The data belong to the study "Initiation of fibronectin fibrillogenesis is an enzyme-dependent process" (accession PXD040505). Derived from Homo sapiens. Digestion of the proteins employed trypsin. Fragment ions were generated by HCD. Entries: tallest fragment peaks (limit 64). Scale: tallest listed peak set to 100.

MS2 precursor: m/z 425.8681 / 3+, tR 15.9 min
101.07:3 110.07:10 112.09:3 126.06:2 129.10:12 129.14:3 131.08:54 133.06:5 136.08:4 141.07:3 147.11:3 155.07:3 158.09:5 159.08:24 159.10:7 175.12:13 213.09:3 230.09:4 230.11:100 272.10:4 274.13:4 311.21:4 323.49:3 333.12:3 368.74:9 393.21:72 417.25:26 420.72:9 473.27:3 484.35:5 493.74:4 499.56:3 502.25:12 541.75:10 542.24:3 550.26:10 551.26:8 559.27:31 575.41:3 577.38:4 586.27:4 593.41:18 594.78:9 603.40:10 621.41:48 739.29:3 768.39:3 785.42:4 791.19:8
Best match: SANW(+31.99)PYGHRR
Estimated confidence: probable
Alternatives: -
Matched intensity: 43%
Bond coverage: 5 of 9
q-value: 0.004
Species: Homo sapiens
Measured neutral mass: 1274.582 Da
Fragment ions:
101.07 3 ?
110.07 10 imm(H)
112.09 3 imm(R-NH3)
126.06 2 ?
129.10 12 ?
129.14 3 ?
131.08 54 a2
133.06 5 ?
136.08 4 imm(Y)
141.07 3 b2-H2O
147.11 3 ?
155.07 3 ?
158.09 5 y1-NH3
159.08 24 b2
159.10 7 ?
175.12 13 y1
213.09 3 ?
230.09 4 ?
230.11 100 ?
272.10 4 ?
274.13 4 ?
311.21 4 ?
323.49 3 ?
333.12 3 NW(+31.99) internal
368.74 9 ?
393.21 72 y6^2+
417.25 26 ?
420.72 9 ?
473.27 3 ?
484.35 5 ?
493.74 4 ?
499.56 3 ?
502.25 12 y7^2+
541.75 10 ?
542.24 3 b9-H2O^2+
550.26 10 ?
551.26 8 ?
559.27 31 y8^2+
575.41 3 ?
577.38 4 ?
586.27 4 y9-NH3^2+
593.41 18 ?
594.78 9 y9^2+
603.40 10 ?
621.41 48 ?
739.29 3 ?
768.39 3 y6-NH3
785.42 4 y6
791.19 8 ?